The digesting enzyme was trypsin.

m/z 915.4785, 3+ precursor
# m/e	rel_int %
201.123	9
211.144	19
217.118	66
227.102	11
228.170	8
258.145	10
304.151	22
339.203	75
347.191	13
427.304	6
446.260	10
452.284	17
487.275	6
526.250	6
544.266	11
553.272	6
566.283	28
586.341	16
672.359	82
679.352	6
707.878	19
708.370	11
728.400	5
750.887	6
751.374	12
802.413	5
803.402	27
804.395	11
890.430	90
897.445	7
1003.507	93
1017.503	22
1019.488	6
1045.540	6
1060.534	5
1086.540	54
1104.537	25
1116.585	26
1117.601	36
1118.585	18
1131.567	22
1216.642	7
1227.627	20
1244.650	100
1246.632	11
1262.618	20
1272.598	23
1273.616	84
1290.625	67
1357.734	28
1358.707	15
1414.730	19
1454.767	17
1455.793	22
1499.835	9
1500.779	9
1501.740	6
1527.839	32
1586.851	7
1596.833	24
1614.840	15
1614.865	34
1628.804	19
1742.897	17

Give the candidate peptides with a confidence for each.
LHVHVTDSQSWPLQIISMPEVAEK (prob. 99%)

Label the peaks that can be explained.
347.19 = y3 +AEK, 446.26 = y4 +V, 672.36 = y6 +PE, 803.40 = y7 +M, 890.43 = y8 +S, 1003.51 = y9 +I, 1116.59 = y10 +I, 1244.65 = y11 +Q, 1357.73 = y12 +L, 1454.77 = y13 +P, 487.28 = b4, 586.34 = b5 +V, 802.41 = b7 +TD, 1017.50 = b9 +SQ, 1104.54 = b10 +S, 1290.63 = b11 +W, 1500.78 = b13 +PL, 750.89 = b13^2+, 1628.80 = b14 +Q, 258.15 = y2-H2O, 1227.63 = y11-NH3, 1086.54 = b10-H2O, 544.27 = b10-NH3^2+, 1272.60 = b11-H2O, 1273.62 = b11-NH3, 1262.62 = a11, 201.12 = int. VT, 211.14 = int. PL, 227.10 = int. PE, 339.20 = int. PLQ, 452.28 = int. PLQI, 526.25 = int. PEVAE

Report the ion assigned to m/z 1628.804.
It is b14 at m/z 1628.804: the first 14 residues (LHVHVTDSQSWPLQ), charge 1+.

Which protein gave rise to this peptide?
Beta-hexosaminidase (SMACR_04610, A0A8S9A4X4), residues 228 to 251.